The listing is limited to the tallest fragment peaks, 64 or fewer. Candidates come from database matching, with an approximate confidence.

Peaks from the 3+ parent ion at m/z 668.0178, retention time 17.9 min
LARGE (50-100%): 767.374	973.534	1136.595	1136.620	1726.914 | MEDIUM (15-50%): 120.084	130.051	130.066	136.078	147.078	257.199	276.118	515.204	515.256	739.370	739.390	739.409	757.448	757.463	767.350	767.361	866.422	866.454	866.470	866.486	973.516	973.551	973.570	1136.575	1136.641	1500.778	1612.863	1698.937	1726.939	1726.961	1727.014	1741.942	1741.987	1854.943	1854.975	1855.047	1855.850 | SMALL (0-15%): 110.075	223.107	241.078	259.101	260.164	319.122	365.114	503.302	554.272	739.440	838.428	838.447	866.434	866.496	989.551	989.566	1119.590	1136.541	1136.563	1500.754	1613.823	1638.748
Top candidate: NPRGENVVYSEVRIIQE - 99%
Modified residues: none | Elemental formula: C86H140N26O29 | Intensity explained: 37% | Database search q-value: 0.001 | Protein match: Fc receptor-like protein 5 (FCRL5, Q96RD9) | Order not fixed by the main ion series: N1-E5, N6-V7, S10-E11, V12-R13
Identified fragments: 130.051 y1-H2O, 136.078 imm. Y, 276.118 y2, 515.256 b9++, 554.272 b5, 739.440 y6-H2O, 757.463 y6, 767.374 b7, 838.447 a8, 866.454 b8, 973.534 y8, 1119.590 y9-NH3, 1136.595 y9, 1500.754 b13, 1613.823 b14, 1726.914 b15, 1854.975 b16

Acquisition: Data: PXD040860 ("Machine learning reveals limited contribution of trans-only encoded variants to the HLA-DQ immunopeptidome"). The analysed material came from Homo sapiens. Recorded for this sample: run type: fraction series; strain: IHW09072; material: HLA-homozygous B lymphoblastoid cells; medium: RPMI with 15% fetal bovine serum and sodium pyruvate; extract: HLA-DQ-bound peptides (SPVL3 antibody affinity eluate); fraction: RP-HPLC fraction 22. Note that the peptides were measured with no protease digestion. The experiment used TripleTOF 5600 as its mass spectrometer.